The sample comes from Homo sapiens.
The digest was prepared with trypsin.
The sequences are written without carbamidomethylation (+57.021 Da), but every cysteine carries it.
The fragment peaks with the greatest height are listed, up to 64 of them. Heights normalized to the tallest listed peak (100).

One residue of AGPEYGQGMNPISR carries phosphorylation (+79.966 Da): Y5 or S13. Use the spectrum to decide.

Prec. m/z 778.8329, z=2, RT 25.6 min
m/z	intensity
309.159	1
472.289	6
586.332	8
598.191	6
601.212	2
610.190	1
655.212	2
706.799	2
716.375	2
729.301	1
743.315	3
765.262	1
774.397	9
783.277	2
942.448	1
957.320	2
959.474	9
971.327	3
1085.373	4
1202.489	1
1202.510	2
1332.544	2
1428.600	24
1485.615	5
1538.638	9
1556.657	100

Placement on Y5 fits y5 at 586.332, y7 at 774.397 and y9 at 959.474; placement on S13 does not. Site assignment: Y5 (AGPEY[+79.9663]GQGMNPISR).

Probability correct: 0.99
Marked peaks:
472.289 → y4
586.332 → y5
774.397 → y7
959.474 → y9
1202.510 → y10
1428.600 → y12
1485.615 → y13
743.315 → y13 2+
598.191 → b5
655.212 → b6
783.277 → b7
971.327 → b9
1085.373 → b10
942.448 → y9-NH3
765.262 → b7-H2O
1556.657 → prec